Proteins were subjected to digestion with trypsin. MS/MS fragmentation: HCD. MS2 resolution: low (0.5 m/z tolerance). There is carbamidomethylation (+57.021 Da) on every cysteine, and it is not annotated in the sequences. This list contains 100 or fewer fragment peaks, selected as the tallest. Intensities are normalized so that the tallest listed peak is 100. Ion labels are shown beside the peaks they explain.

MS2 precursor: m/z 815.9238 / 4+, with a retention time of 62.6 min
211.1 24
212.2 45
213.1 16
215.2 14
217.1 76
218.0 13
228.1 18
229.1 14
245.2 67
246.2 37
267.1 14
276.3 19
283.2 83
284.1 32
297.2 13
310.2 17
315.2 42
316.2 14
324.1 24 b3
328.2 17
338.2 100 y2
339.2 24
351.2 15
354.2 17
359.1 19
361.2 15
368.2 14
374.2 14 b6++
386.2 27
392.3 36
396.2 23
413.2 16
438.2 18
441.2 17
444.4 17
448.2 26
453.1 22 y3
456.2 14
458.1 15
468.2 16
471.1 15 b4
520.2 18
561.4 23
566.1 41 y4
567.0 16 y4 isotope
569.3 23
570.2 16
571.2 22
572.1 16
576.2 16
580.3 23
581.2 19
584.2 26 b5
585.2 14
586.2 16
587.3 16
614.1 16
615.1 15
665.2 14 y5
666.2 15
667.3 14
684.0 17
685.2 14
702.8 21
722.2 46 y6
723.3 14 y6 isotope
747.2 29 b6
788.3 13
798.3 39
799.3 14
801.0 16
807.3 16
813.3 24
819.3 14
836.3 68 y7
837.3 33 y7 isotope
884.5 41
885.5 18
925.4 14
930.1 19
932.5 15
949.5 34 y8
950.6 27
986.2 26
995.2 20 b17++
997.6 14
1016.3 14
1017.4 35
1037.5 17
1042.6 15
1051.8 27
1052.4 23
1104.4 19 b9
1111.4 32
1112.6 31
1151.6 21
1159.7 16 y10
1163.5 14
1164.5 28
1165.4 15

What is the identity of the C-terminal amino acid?
R = arginine.

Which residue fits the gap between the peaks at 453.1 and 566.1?
Gap: 113.0 | Match: leucine or isoleucine (L/I) | Residue mass: 113.1

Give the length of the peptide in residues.
The peptide is 28 residues long.

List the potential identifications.
EGHFLYIDEINMAKPETLPILNGVLDYR (firm)

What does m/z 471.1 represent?
m/z 471.1 represents b4, namely the first 4 residues (EGHF), charge 1+.

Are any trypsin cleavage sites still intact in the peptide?
Zero.

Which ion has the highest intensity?
Assignment for m/z 338.2: y2, i.e. the last 2 residues (YR), charge 1+.

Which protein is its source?
Uncharacterized protein YojN (yojN, O31850), residues 135 to 162.